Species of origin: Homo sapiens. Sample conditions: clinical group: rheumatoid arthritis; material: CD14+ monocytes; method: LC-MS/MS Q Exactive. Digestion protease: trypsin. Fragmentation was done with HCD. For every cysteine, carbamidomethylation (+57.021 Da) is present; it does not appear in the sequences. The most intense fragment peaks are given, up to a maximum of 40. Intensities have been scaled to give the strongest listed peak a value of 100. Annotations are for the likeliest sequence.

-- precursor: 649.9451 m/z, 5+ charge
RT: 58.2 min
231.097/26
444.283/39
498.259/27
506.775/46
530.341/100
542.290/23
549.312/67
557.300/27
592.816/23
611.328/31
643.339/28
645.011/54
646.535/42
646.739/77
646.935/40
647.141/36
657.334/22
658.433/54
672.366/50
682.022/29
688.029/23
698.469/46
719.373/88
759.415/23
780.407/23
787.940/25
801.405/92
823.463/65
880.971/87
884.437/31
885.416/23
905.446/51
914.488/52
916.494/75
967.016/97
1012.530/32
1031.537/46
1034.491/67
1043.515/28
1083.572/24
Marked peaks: int. TE at 231.097, b8-NH3^2 at 498.259, b8^2 at 506.775, y4 at 530.341, b9^2 at 542.290, y14^3 at 549.312, b10^2 at 592.816, y16^3 at 611.328, y17^3 at 645.011, precursor-NH3^5 at 646.535, precursor-NH3^5 13C at 646.739, precursor-NH3^5 13C2 at 646.935, precursor-NH3^5 13C3 at 647.141, b11^2 at 657.334, y5 at 658.433, y18^3 at 688.029, y13^2 at 787.940, y14^2 at 823.463, y15^2 at 880.971, y16^2 at 916.494, y17^2 at 967.016, b8 at 1012.530, y18^2 at 1031.537, b9 at 1083.572
Rank 1: KLQRELEDATETADAMNREVSSLKNKLR
Posterior probability: 90%
Modified residues: none
Chemical formula: C134H233N43O48S
Matched intensity: 62%
Backbone bonds with an ion: 10 of 27
Source protein: Myosin-9 (MYH9, P35579)
Residues: 1895-1922
Organism: Homo sapiens
Observed mass: 3244.689 Da